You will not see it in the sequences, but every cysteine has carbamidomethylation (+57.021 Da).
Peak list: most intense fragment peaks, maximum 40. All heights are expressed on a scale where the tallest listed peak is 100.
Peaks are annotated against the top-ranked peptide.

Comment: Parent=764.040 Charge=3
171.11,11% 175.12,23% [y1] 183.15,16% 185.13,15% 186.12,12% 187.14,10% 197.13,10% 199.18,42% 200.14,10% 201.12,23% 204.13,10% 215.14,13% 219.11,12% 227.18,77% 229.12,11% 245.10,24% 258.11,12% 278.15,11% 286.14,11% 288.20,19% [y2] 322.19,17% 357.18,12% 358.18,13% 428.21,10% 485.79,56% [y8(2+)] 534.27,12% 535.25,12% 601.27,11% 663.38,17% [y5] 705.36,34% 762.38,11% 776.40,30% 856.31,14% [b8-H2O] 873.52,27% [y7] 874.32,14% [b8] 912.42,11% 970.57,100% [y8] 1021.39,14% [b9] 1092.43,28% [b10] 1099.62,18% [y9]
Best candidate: MCSHN[+0.9840]GSVFAVEPPLFVELR
P(correct): 0.80
Not ruled out: anything else [0.20]
Measured neutral mass: 2289.098 Da

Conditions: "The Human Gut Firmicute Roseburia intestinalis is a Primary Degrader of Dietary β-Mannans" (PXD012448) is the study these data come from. Taxonomy: Roseburia intestinalis L1-82. Sample details: strain: L1-82; genome: PRJNA30005; medium: YCFA with 0.5% glucose; time: mid-exponential phase. Digestion was done with trypsin. MS/MS on Q Exactive, fragmentation by HCD.